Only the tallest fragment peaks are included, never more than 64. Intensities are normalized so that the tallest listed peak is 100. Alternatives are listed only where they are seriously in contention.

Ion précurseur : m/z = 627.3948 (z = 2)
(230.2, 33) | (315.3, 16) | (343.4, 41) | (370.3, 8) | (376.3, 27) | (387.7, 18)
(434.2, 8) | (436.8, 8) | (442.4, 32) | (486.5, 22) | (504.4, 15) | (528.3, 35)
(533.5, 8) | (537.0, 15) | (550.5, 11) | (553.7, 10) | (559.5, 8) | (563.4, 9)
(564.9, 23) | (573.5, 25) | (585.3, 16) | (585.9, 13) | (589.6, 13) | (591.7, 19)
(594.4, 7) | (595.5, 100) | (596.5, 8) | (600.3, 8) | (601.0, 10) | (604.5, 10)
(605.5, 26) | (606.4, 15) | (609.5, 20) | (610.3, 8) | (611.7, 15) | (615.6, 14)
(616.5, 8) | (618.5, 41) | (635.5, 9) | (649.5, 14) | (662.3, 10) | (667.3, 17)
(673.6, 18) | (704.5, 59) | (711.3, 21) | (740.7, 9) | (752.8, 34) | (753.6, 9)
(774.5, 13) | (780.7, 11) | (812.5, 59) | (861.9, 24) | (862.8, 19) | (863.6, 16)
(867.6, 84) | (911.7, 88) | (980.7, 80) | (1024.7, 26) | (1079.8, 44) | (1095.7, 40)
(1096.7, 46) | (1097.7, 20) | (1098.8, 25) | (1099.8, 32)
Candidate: [TMT6plex]-LVYVYLVR
Confidence: high, 99%
Other contenders: none in contention
PTMs: a TMT 6/10/11-plex tag on the N-terminus; Molecular formula: C59[13C]4H101N12[15N]O13; Precursor error: +0.3 ppm; Intensity explained: 39%; Bonds covered: 7 of 7; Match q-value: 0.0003; Order not shown by the fragments: none
Identified fragments: a(1) 315.3 | b(1) 343.4 | y(3)-17 370.3 | b(2) 442.4 | y(4)-17 533.5 | y(4) 550.5 | b(3) 605.5 | p-18^2+ 618.5 | y(5) 649.5 | b(4) 704.5 | y(6) 812.5 | b(5) 867.6 | y(7) 911.7 | b(6) 980.7 | b(7) 1079.8

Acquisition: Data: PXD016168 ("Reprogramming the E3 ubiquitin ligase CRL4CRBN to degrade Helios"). Sample organism: Homo sapiens. Sample conditions: run type: fraction series; strain: Jurkat; material: cells; health: T-cell acute lymphoblastic leukemia cell line; time: 4 hours; tmt channels: vehicle (DMSO) x3, ALV1 1 µM, ALV2 1 µM; fraction: 20. The sample was digested using trypsin. Instrument and fragmentation method: Orbitrap Fusion Lumos, CID. MS2 resolution: low (0.5 m/z tolerance).